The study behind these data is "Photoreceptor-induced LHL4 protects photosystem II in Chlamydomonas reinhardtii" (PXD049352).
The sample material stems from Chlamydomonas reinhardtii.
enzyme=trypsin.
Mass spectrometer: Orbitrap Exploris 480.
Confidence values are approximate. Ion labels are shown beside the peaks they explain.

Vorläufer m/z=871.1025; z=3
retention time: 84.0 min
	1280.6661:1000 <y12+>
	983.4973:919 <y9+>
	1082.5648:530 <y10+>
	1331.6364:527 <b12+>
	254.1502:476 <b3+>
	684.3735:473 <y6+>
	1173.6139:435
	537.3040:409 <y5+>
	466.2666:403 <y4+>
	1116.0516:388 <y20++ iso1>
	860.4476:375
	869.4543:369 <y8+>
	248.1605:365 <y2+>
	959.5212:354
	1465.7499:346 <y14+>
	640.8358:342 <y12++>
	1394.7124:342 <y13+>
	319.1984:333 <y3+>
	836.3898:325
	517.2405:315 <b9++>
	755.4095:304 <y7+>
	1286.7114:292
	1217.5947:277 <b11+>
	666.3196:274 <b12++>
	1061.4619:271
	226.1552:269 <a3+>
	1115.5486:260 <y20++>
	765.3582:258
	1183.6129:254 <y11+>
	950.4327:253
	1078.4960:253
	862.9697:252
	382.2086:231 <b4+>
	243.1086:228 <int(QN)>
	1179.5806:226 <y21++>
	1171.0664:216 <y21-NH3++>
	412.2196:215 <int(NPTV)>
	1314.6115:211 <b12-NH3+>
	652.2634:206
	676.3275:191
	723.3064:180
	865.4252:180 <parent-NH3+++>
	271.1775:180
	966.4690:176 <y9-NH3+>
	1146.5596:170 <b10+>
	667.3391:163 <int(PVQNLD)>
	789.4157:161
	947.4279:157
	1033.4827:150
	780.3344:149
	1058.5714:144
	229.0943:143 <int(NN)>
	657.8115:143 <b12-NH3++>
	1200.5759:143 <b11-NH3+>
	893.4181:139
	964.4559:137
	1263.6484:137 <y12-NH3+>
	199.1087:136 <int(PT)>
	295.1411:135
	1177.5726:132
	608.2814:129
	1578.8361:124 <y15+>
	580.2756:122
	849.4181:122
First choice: GPVQNLDDH[Carbamidomethyl]LANPTVNNAFAFATK [low, 45%]; or GPVQNLDD[Carbamidomethyl]HLANPTVNNAFAFATK [very low, 15%]; or GPVQNLD[Carbamidomethyl]DHLANPTVNNAFAFATK [very low, 15%]
These differ only in where the modification sits.
Neutral mass: 2610.286 Da